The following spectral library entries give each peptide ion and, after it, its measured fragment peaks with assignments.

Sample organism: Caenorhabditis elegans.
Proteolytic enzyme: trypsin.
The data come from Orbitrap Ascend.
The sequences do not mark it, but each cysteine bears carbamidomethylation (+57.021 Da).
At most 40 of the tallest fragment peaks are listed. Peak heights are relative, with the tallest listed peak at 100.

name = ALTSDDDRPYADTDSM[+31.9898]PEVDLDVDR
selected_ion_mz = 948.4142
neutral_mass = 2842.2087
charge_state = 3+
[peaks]
157.133 ... 22 = a2
175.119 ... 8 = y1
185.128 ... 10 = b2
227.102 ... 8 = internal PE
286.176 ... 5 = b3
389.214 ... 8 = y3
504.241 ... 8 = y4
529.262 ... 48 = y9^2
610.778 ... 5 = y10^2
617.325 ... 13 = y5
732.352 ... 26 = y6
768.829 ... 5 = b14^2
803.337 ... 4 = b15-H2O^2
831.421 ... 20 = y7
874.392 ... 8 = b8
875.846 ... 6
884.851 ... 12 = b16-H2O^2
893.857 ... 8 = b16^2
942.400 ... 7
960.464 ... 10 = y8
1057.516 ... 100 = y9
1063.471 ... 4 = y18^2
1120.984 ... 4 = y19^2
1134.509 ... 7 = b10
1136.445 ... 4
1178.503 ... 4 = y20^2
1205.543 ... 8 = b11
1220.546 ... 9 = y10
1236.012 ... 6 = y21^2
1279.530 ... 16 = y22^2
1307.578 ... 13 = y11
1320.574 ... 8 = b12
1330.052 ... 27 = y23^2
1352.530 ... 6
1421.620 ... 5 = b13
1422.613 ... 8 = y12
1523.664 ... 4 = y13
1536.645 ... 8 = b14
1602.588 ... 4
1786.708 ... 23 = b16
Estimated probability: 90%